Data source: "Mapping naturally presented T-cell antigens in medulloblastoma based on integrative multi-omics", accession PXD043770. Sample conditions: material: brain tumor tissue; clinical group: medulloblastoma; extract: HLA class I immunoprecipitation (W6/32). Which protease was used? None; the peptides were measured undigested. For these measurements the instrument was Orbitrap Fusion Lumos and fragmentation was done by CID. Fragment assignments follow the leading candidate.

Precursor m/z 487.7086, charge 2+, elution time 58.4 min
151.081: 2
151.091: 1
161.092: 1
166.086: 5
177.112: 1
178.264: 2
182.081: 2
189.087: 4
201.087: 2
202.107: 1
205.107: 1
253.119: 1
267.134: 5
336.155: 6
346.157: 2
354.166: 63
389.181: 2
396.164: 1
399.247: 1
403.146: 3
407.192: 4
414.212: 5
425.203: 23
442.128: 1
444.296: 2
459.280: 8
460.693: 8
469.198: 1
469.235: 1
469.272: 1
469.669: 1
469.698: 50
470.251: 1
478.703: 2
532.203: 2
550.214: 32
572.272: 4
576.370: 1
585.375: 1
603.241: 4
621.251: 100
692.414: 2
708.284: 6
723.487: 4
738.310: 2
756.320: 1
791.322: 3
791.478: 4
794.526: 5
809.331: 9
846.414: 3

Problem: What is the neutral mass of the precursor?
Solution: First m/z − 1.00728, then × 2: 973.403 Da.

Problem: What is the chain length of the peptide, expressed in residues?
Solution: Residues: 9.

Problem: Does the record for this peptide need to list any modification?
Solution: No.

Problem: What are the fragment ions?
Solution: 621.251 -> b6+; 354.166 -> y3+; 550.214 -> b5+; 425.203 -> y4+; 809.331 -> b8+; 336.155 -> y3-H2O+; 708.284 -> b7+; 267.134 -> y2+; 166.086 -> y1+; 407.192 -> y4-H2O+; 189.087 -> int ST; 603.241 -> b6-H2O+; 572.272 -> y5+; 791.322 -> b8-H2O+; 403.146 -> b4+; 478.703 -> parent-H2O++; 201.087 -> b2+; 532.203 -> b5-H2O+; 756.320 -> y7-H2O+; 161.092 -> int ST-CO

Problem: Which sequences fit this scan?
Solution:
1) AESDFASTF, firm, 99%

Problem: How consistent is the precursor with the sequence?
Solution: Computed m/z 487.7087, giving -0.3 ppm error.

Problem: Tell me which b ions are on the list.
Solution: b2, b4, b5, b6, b7 and b8.

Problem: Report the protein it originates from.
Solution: COP9 signalosome complex subunit 7a (COPS7A, Q9UBW8), residues 56 to 64.